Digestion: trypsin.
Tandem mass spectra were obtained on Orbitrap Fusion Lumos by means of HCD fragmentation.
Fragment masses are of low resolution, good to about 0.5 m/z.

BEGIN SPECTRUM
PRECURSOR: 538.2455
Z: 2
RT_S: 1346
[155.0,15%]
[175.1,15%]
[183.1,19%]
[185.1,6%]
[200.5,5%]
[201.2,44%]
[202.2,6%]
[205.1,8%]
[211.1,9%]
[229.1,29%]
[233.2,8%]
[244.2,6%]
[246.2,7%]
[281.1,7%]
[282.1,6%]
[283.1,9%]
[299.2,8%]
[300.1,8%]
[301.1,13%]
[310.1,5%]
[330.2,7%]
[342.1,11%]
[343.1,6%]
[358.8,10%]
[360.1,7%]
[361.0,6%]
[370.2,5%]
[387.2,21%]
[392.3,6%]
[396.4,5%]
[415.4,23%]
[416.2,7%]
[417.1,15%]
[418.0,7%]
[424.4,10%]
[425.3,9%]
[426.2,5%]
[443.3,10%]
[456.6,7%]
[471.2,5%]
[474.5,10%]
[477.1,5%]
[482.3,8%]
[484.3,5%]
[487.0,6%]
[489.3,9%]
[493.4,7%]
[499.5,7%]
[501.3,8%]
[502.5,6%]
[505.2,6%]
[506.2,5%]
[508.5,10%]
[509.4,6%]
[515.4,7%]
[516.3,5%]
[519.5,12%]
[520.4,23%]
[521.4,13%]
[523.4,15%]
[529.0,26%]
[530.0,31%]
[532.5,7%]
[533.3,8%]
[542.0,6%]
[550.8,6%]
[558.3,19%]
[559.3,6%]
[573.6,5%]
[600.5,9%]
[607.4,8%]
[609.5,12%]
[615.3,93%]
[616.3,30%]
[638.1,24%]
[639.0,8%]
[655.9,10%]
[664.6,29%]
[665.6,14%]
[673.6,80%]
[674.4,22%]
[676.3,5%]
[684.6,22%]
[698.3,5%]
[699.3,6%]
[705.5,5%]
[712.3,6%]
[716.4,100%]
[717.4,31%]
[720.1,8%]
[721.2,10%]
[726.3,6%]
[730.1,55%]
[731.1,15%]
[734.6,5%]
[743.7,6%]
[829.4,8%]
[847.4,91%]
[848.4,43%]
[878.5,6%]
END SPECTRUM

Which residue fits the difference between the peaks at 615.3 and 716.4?
Measured gap 101.1 versus residue mass 101.0: a match to threonine (T).

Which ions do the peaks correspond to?
175.1 = y1, 201.2 = a2, 211.1 = b2-H2O, 229.1 = b2, 342.1 = b3-H2O, 358.8 = y7^2, 370.2 = y3-NH3, 387.2 = y3, 424.4 = y8^2, 443.3 = b4-H2O, 484.3 = y4-NH3, 501.3 = y4, 558.3 = y5, 559.3 = y5 isotope, 615.3 = y6, 616.3 = y6 isotope, 698.3 = y7-H2O, 699.3 = y7-NH3, 716.4 = y7, 717.4 = y7 isotope, 829.4 = y8-H2O, 847.4 = y8, 848.4 = y8 isotope

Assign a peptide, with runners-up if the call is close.
EVMTGGNPDR
Certainty: 99%

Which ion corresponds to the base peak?
The peak at m/z 716.4 belongs to y7, i.e. the last 7 residues (TGGNPDR), charge 1+.

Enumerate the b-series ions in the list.
b2.

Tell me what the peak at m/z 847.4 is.
Identity of m/z 847.4: y8 - the last 8 residues (MTGGNPDR), charge 1+.